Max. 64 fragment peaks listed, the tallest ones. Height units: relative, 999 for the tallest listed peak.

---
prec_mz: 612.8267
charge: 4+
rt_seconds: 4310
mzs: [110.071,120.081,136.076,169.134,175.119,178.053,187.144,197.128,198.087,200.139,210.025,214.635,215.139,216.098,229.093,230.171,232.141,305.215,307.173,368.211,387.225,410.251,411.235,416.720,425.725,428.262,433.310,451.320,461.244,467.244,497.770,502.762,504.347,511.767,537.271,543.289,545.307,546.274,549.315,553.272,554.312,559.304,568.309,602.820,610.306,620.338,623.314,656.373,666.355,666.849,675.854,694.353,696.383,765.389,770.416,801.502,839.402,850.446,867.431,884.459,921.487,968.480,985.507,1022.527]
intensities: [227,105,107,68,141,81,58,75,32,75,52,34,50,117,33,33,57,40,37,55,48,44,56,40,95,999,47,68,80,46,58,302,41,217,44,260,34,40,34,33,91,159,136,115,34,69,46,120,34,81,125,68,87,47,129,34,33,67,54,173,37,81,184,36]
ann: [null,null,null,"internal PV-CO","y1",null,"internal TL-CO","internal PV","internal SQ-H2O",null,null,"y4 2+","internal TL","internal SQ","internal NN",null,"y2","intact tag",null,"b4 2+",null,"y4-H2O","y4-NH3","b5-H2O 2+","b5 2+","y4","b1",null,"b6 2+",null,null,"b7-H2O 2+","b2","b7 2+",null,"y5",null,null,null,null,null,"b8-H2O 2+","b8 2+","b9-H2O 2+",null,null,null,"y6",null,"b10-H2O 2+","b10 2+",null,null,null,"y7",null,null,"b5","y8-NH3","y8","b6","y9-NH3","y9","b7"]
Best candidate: (+304.21)-KAC(+57.02)ADATLSQITNNIDPVGR
Chance of being right: 70%
Alternative assignments: K(+304.21)AC(+57.02)ADATLSQITNNIDPVGR, 25%
The site of the modification is ambiguous.
Organism: Mus musculus

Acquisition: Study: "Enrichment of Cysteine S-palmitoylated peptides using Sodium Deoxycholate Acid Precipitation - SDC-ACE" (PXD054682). Organisms in this study: Acyrthosiphon pisum and Mus musculus. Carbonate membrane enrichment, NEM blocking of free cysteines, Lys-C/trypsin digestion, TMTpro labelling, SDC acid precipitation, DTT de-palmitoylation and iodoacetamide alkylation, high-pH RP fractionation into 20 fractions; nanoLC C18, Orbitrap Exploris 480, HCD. Proteolysis: trypsin. Note that fragmentation was by HCD.